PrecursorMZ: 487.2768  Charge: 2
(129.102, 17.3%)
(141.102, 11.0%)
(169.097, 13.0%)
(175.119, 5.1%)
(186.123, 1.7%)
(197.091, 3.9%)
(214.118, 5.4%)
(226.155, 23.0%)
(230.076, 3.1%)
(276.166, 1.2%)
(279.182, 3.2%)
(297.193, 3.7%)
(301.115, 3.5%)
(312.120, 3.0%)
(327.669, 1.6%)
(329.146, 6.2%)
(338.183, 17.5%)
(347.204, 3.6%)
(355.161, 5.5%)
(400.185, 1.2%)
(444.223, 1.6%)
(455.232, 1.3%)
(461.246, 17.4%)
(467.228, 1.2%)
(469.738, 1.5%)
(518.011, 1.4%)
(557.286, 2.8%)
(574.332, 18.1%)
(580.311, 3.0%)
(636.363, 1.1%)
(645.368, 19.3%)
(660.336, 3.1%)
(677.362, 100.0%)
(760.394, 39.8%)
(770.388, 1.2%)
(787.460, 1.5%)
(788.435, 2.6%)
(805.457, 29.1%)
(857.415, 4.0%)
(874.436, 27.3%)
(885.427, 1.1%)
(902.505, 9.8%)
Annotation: a2 141.102, b2 169.097, y1 175.119, internal-PK 226.155, b3-H2O 279.182, b3 297.193, y2 338.183, y3 467.228, y4 580.311, y5-NH3 660.336, y5 677.362, y6-NH3 788.435, y6 805.457, y7 902.505
Sequence: APKPIEYR [0.99]
Modifications: none | Monoisotopic mass: 972.5393 Da | Error: -0.2 ppm | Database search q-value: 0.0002 | Neutral mass: 972.539 Da

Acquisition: Organisms in this study: Spodoptera frugiperda and Trichoplusia ni. Sample conditions: strain: High Five; material: cells; extract: tryptic peptides, high pH reversed-phase prefractionated; method: MaxQuant Andromeda peak list, HCD FTMS. The peptides come from proteins digested with trypsin. Where isotope peaks gave a fragment's charge, it was converted to its singly charged m/z.